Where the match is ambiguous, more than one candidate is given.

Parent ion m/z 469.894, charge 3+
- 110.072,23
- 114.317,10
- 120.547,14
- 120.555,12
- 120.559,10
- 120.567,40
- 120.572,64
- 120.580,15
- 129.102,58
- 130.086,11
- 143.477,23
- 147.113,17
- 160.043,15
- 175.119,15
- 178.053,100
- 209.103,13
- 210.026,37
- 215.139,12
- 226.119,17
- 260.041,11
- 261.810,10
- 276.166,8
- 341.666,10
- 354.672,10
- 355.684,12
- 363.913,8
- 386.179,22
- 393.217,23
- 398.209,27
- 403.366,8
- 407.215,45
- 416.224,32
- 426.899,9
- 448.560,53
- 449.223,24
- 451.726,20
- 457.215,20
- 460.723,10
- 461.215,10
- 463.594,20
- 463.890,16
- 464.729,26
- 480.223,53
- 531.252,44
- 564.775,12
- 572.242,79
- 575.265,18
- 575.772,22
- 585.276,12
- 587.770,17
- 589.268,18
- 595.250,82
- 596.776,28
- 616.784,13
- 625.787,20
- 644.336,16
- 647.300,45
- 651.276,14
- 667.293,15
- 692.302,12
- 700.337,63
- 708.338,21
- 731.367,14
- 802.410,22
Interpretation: RNDADKIN[+0.9840]AM[+15.9949]SR
Assignment confidence: high, 99%
Modified residues: deamidation on N8 and oxidation on M10 | Elemental formula: C54H94N20O22S | Theoretical neutral mass: 1406.6572 Da | Bond coverage: 7 of 11 | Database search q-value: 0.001 | Protein match: Condensin complex subunit capg-1 (capg-1, G5EFJ4) | Organism: Caenorhabditis elegans | Observed mass: 1406.660 Da
Annotated peaks: 175.12 = y1; 480.22 = y4; 595.25 = y5; 708.34 = y6; 354.67 = y6^2; 386.18 = b3; 457.22 = b4; 572.24 = b5; 700.34 = b6; 407.22 = b7^2; 464.73 = b8^2; 416.22 = y4-CH4SO; 531.25 = y5-CH4SO; 644.34 = y6-CH4SO; 341.67 = b6-H2O^2; 398.21 = b7-H2O^2; 448.56 = prec-CH4SO^3; 463.89 = prec-H2O^3

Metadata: Sample origin: Caenorhabditis elegans. Conditions of this sample: treatment: BS3 cross-linking; dose: 0.5 mM BS3; extract: in-gel trypsin digest of cross-linked bands. The protease here was trypsin. The measurements were made on Orbitrap Ascend.